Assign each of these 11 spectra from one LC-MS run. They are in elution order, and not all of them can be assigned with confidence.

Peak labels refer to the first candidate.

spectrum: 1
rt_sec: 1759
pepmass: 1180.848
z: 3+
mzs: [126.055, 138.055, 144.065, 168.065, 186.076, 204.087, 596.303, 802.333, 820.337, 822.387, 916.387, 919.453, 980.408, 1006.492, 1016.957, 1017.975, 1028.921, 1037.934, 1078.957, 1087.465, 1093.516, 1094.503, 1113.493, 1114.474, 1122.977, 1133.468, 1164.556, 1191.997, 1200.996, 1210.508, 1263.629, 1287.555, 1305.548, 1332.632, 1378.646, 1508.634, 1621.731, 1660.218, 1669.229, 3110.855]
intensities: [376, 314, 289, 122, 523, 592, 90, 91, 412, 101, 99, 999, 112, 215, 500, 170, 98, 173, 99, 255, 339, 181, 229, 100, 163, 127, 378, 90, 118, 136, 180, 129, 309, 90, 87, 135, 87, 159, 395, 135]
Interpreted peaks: 596.30 y5, 822.39 y7, 919.45 y8, 1006.49 y9, 1093.52 y10, 1164.56 y11, 1263.63 y12, 1378.65 y13, 1621.73 y15, 1016.96 y19^2+, 820.34 b7, 1133.47 b10, 1305.55 b12, 916.39 b17^2+, 980.41 b18^2+, 1037.93 b19^2+, 1087.47 b20^2+, 1122.98 b21^2+, 1094.50 y21-NH3^2+, 802.33 b7-H2O, 1287.56 b12-H2O, 1028.92 b19-H2O^2+, 1078.96 b20-NH3^2+, 1114.47 b21-NH3^2+, 1201.00 b23-H2O^2+, 138.06 HexNAc fragment, 144.07 HexNAc fragment, 168.07 HexNAc-2H2O, 186.08 HexNAc-H2O, 204.09 HexNAc, 1669.23 Y0^2+
Proposed sequence: EFHHGPDPTDTAPGEQDQDVASSPPESSFQK plus O-linked sugar of composition HexNAc1 (+203.079 Da), site not determined
ID confidence: highly likely, 90%
Runners-up: none in contention

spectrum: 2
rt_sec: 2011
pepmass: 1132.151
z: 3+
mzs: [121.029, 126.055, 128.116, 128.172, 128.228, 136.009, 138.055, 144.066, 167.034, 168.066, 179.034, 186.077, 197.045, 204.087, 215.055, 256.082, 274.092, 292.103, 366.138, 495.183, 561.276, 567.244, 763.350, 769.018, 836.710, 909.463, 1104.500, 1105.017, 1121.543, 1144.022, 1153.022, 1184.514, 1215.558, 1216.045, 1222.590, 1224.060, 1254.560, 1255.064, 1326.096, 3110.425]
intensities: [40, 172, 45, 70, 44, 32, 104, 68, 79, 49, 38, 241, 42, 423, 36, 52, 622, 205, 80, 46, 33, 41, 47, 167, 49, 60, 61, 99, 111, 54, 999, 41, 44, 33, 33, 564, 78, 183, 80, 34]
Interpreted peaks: no ion series assigned
Proposed sequence: no reliable match

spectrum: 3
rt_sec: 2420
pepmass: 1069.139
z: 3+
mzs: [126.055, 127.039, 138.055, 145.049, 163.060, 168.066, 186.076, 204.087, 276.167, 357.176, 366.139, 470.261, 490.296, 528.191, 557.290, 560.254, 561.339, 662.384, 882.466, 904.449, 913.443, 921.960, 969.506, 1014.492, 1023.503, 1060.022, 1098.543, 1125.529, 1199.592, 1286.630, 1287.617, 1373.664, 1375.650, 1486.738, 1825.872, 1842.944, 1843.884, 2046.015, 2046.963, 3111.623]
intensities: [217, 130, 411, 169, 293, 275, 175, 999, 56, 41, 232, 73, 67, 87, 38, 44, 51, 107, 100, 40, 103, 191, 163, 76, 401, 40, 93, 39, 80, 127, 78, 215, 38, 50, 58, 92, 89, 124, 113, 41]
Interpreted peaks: 276.17 y2, 490.30 y4, 561.34 y5, 662.38 y6, 882.47 y8, 969.51 y9, 1098.54 y10, 1199.59 y11, 1286.63 y12, 1373.66 y13, 1486.74 y14, 357.18 b3, 470.26 b4, 557.29 b5, 138.06 HexNAc fragment, 168.07 HexNAc-2H2O, 186.08 HexNAc-H2O, 204.09 HexNAc, 366.14 HexHexNAc, 528.19 Hex2HexNAc, 921.96 Y0^2+, 1023.50 Y1^2+, 1842.94 Y0, 2046.02 Y1
Proposed sequence: LENLSSTESGYTATLTR plus an N-glycan near 1362 Da; its composition is open
ID confidence: highly likely, 90%
Runners-up: none in contention

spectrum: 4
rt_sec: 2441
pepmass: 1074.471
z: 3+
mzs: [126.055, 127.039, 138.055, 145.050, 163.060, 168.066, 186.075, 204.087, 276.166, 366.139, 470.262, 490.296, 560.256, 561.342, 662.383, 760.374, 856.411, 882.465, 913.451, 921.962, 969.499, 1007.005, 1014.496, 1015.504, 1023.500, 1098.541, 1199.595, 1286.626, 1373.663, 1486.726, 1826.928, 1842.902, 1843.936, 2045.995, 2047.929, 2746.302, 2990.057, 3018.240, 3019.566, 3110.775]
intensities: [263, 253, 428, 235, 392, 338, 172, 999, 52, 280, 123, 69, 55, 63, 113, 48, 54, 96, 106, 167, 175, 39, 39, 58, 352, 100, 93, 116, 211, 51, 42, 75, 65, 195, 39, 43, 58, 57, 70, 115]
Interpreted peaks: 276.17 y2, 490.30 y4, 561.34 y5, 662.38 y6, 882.47 y8, 969.50 y9, 1098.54 y10, 1199.60 y11, 1286.63 y12, 1373.66 y13, 1486.73 y14, 470.26 b4, 856.41 b8-H2O, 138.06 HexNAc fragment, 168.07 HexNAc-2H2O, 186.08 HexNAc-H2O, 204.09 HexNAc, 366.14 HexHexNAc, 921.96 Y0^2+, 1023.50 Y1^2+, 1842.90 Y0, 2046.00 Y1
Proposed sequence: LEN(HexNAc2Hex6)LSSTESGYTATLTR
ID confidence: highly likely, 90%
Runners-up: none in contention

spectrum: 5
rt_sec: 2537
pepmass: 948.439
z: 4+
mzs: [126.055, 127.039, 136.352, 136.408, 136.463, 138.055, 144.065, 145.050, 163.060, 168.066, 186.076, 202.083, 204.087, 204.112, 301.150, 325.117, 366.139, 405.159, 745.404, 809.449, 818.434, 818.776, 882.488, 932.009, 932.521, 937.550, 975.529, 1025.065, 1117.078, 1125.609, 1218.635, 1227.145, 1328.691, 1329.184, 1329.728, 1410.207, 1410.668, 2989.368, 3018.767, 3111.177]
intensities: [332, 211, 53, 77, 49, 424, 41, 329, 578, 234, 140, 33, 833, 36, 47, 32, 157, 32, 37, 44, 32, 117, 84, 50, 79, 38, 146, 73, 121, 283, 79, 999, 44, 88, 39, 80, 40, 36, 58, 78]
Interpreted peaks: 809.45 y7, 937.55 y8, 882.49 y15^2+, 932.01 y16^2+, 975.53 y17^2+, 1025.07 y18^2+, 202.08 b2, 301.15 b3, 138.06 HexNAc fragment, 144.07 HexNAc fragment, 168.07 HexNAc-2H2O, 186.08 HexNAc-H2O, 204.09 HexNAc, 366.14 HexHexNAc, 818.43 Y1^3+, 1125.61 Y0^2+, 1227.15 Y1^2+, 1328.69 Y2^2+, 1329.18 Y2^2+ isotope
Proposed sequence: SN(HexNAc2Hex7)VSVEENVILEKPSHVELK
ID confidence: highly likely, 90%
Runners-up: none in contention

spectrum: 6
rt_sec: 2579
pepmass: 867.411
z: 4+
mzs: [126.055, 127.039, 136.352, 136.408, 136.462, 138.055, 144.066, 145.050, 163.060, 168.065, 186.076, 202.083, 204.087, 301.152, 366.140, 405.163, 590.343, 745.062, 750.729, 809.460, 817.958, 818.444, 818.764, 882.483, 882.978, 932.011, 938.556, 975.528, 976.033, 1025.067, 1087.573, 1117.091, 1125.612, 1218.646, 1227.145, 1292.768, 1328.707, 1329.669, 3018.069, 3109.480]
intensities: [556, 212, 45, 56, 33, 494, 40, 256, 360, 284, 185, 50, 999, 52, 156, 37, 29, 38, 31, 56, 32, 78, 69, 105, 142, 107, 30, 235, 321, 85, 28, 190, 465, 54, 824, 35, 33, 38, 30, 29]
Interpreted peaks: 809.46 y7, 590.34 y10^2+, 1292.77 y11, 817.96 y14^2+, 882.48 y15^2+, 932.01 y16^2+, 975.53 y17^2+, 1025.07 y18^2+, 202.08 b2, 301.15 b3, 138.06 HexNAc fragment, 144.07 HexNAc fragment, 168.07 HexNAc-2H2O, 186.08 HexNAc-H2O, 204.09 HexNAc, 366.14 HexHexNAc, 750.73 Y0^3+, 818.44 Y1^3+, 1125.61 Y0^2+, 1227.15 Y1^2+, 1328.71 Y2^2+, 882.98 y15^2+ isotope, 976.03 y17^2+ isotope
Proposed sequence: SN(HexNAc2Hex5)VSVEENVILEKPSHVELK
ID confidence: highly likely, 90%
Runners-up: none in contention

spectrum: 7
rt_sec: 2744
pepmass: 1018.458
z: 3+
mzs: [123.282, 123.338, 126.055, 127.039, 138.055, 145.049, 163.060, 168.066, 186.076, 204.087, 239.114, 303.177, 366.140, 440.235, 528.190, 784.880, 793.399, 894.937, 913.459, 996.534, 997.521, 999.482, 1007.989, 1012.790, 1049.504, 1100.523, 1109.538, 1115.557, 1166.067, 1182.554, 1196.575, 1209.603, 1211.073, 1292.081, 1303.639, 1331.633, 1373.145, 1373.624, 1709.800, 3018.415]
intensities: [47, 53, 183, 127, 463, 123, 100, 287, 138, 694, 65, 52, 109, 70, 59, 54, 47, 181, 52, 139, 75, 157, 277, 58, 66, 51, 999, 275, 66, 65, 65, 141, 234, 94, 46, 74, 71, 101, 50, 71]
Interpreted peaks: 303.18 y2, 440.24 y3, 996.53 y8, 1303.64 y11, 793.40 y14^2+, 784.88 y14-NH3^2+, 1373.62 b13-H2O, 138.06 HexNAc fragment, 168.07 HexNAc-2H2O, 186.08 HexNAc-H2O, 204.09 HexNAc, 366.14 HexHexNAc, 528.19 Hex2HexNAc, 1007.99 Y0^2+, 1109.54 Y1^2+, 1182.55 Y1+Fuc^2+, 1211.07 Y2^2+, 1292.08 Y3^2+
Proposed sequence: SDLNPAN(HexNAc2Hex3Fuc1)GSYPFQALHQR
ID confidence: highly likely, 90%
Runners-up: none in contention

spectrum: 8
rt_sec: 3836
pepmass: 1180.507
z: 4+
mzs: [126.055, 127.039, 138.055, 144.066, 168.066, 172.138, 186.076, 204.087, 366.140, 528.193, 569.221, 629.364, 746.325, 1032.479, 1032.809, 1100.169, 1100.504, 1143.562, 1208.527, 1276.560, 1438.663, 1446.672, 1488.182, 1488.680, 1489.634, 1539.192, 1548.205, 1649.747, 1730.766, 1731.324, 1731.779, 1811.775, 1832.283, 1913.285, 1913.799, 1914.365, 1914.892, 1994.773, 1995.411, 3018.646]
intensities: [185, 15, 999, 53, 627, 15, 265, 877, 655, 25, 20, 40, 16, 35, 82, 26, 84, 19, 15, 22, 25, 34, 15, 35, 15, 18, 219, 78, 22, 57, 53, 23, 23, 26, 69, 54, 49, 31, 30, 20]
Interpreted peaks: no ion series assigned
Proposed sequence: none found

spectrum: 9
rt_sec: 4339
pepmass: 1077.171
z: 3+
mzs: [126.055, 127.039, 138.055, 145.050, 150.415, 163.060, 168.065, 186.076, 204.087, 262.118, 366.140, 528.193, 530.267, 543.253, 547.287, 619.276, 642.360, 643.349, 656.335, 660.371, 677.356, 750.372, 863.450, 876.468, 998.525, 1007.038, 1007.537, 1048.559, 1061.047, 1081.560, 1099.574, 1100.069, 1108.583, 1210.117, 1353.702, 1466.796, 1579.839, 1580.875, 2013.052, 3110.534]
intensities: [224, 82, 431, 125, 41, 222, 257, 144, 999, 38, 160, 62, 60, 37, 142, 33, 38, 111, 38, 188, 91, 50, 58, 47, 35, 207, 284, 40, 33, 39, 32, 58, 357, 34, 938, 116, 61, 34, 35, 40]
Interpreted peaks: 543.25 y5, 656.34 y6, 1353.70 y13, 677.36 y13^2+, 1466.80 y14, 262.12 b2, 547.29 b5, 660.37 b6, 1081.56 y10-NH3, 530.27 b5-NH3, 642.36 b6-H2O, 643.35 b6-NH3, 998.53 b10-H2O, 138.06 HexNAc fragment, 168.07 HexNAc-2H2O, 186.08 HexNAc-H2O, 204.09 HexNAc, 366.14 HexHexNAc, 528.19 Hex2HexNAc, 1007.04 Y0^2+, 1108.58 Y1^2+, 1210.12 Y2^2+, 2013.05 Y0, 1007.54 Y0^2+ isotope
Proposed sequence: N(HexNAc2Hex5)FTALIPGTTVEILHGDSK
ID confidence: highly likely, 90%
Runners-up: none in contention

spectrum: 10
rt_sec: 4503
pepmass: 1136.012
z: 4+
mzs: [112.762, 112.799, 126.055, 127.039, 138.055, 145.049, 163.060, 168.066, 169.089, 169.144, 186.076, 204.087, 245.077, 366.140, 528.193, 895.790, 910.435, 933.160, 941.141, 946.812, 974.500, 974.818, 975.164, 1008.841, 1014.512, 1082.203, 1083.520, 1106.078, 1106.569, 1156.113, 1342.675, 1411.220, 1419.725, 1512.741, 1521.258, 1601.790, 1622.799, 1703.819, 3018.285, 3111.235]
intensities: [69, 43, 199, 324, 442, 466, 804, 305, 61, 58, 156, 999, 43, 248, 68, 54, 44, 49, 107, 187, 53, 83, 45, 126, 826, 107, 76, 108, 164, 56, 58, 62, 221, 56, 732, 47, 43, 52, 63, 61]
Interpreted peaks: no ion series assigned
Proposed sequence: unknown

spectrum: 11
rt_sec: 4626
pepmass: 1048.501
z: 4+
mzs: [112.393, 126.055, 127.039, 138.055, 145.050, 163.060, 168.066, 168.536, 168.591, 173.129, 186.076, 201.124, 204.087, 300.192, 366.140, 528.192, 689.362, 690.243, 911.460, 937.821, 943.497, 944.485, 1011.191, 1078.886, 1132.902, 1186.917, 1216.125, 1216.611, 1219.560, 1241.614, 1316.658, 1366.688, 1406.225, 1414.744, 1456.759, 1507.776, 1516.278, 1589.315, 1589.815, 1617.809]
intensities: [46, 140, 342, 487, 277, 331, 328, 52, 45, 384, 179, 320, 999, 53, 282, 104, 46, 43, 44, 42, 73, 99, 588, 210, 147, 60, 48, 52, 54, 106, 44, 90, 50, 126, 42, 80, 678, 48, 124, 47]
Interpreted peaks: no ion series assigned
Proposed sequence: none found

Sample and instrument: The sample was prepared from Mus musculus. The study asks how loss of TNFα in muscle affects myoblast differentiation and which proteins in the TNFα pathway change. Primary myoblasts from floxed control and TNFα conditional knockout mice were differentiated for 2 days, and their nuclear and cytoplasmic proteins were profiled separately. Digestion of the proteins employed trypsin. MS instrument: Orbitrap Exploris 480 | fragmentation: HCD.